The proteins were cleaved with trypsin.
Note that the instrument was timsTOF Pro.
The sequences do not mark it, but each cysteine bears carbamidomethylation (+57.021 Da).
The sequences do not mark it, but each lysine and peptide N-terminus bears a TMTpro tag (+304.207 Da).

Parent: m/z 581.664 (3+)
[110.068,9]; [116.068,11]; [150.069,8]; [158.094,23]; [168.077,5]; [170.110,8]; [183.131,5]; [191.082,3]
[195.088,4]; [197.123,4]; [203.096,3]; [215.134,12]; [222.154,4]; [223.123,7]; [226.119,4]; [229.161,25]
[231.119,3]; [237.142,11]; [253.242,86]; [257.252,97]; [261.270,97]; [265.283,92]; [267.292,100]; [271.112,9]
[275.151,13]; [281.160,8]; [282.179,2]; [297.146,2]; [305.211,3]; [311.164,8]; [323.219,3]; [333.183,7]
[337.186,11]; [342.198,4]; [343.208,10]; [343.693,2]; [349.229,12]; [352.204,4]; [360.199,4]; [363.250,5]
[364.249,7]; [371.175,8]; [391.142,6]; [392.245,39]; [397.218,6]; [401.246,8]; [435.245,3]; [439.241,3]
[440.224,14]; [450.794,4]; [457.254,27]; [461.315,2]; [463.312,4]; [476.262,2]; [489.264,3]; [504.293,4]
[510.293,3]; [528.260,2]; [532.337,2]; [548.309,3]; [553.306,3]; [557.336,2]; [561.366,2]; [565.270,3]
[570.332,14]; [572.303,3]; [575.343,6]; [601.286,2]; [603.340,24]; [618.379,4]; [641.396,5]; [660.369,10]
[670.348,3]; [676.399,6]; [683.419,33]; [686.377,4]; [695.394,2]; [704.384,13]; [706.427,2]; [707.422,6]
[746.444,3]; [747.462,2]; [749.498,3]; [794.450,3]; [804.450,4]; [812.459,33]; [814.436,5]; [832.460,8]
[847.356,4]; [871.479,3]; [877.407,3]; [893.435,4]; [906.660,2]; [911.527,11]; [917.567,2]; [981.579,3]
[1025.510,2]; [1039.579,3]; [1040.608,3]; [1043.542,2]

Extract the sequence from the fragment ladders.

Converting the precursor at m/z 581.664 (3+) to neutral mass gives 1741.970 Da.

y series (read from the C-terminus; start 19.018, water plus a proton):
y ion 360.199: +341.181 = residues left unassigned
y ion 457.254: +97.055 = P
y ion 570.332: +113.078 = L/I
y ion 683.419: +113.087 = L/I
y ion 812.459: +129.040 = E
y ion 911.527: +99.068 = V
y ion 1039.579: +128.052 = Q
Last y -> MH+ (whole peptide): 703.40 = residues left unassigned

b ladder, starting at 1.007 for a proton, read from the N-terminus:
b1 392.245: +391.238 = S with the terminal +304.21
b3 603.340: +211.095 = a gap that fits N + P (order open)
b4 704.384: +101.044 = T
b5 832.460: +128.076 = Q

That gives S[211.095]TQVELLP[341.181]; these steps do not settle the rest. Any L could be I.

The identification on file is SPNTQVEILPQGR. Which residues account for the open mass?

Gap 211.095 -> PN (211.096)
Gap 341.181 -> QGR (341.181)
Calculated mass 1741.965 Da; observed 1741.970 Da.

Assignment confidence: 99%
Annotation: 360.20 = y3 +QGR; 457.25 = y4 +P; 570.33 = y5 +L; 683.42 = y6 +I; 812.46 = y7 +E; 911.53 = y8 +V; 1039.58 = y9 +Q; 392.25 = b1 +S; 603.34 = b3 +PN; 704.38 = b4 +T; 832.46 = b5 +Q; 158.09 = y1-NH3; 439.24 = y4-H2O; 440.22 = y4-NH3; 553.31 = y5-NH3; 794.45 = y7-H2O; 686.38 = b4-H2O; 814.44 = b5-H2O; 1043.54 = b7-NH3; 364.25 = a1; 575.34 = a3; 804.45 = a5; 305.21 = tag ion